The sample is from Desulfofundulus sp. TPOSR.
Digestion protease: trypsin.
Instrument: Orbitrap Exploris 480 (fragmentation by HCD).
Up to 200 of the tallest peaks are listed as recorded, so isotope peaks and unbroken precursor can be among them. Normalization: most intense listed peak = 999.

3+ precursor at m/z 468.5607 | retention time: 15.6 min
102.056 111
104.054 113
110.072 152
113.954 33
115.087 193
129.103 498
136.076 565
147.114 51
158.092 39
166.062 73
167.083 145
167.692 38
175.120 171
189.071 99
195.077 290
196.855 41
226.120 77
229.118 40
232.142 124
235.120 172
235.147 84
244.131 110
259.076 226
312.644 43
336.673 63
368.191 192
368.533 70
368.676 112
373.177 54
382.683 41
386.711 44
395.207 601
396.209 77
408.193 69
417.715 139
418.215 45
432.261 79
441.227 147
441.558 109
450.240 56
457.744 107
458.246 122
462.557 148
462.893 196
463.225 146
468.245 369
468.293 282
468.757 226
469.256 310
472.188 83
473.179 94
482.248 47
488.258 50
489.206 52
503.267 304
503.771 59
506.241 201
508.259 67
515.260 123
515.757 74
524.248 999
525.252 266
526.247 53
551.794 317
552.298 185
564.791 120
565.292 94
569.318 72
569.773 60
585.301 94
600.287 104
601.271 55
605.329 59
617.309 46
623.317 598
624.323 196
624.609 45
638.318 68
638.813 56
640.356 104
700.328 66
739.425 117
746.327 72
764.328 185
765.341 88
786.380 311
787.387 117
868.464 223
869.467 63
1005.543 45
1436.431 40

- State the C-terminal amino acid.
  Arginine, i.e. R.

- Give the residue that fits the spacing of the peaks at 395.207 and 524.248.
  Observed difference: 129.041. Matching residue: glutamate (E). Residue mass: 129.043.

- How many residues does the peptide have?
  11 amino acid residues.

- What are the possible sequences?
  QM[Oxidation]VDKYVEYGR
Posterior probability: 99%

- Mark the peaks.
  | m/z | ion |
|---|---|
| 175.120 | y1 |
| 232.142 | y2 |
| 395.207 | y3 |
| 524.248 | y4 |
| 623.317 | y5 |
| 786.380 | y6 |
| 457.744 | y7^2 |
| 515.260 | y8^2 |
| 564.791 | y9^2 |
| 158.092 | y1-NH3 |
| 506.241 | y4-H2O |
| 259.076 | b2-NH3 |
| 472.188 | b4-H2O |
| 600.287 | b5-H2O |
| 601.271 | b5-NH3 |
| 764.328 | b6-NH3 |
| 462.557 | precursor-H2O^3 |
| 229.118 | internal-VE |
| 244.131 | internal-DK |
| 102.056 | imm. E |
| 104.054 | imm. M |
| 136.076 | imm. Y |
| 396.209 | y3 isotope |
| 458.246 | y7^2 isotope |
| 462.893 | precursor-H2O^3 isotope |
| 463.225 | precursor-H2O^3 2nd isotope |
| 515.757 | y8^2 isotope |
| 525.252 | y4 isotope |
| 565.292 | y9^2 isotope |
| 624.323 | y5 isotope |
| 787.387 | y6 isotope |

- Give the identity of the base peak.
  The peak at m/z 524.248 is the ion y4, which here means the last 4 residues (EYGR), charge 1+.

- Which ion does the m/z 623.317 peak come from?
  The m/z 623.317 peak is y5, meaning the last 5 residues (VEYGR), charge 1+.

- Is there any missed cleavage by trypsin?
  Yes, 1; the enzyme did not cut after K5.

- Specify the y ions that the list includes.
  y1, y2, y3, y4, y5, y6, y7, y8 and y9.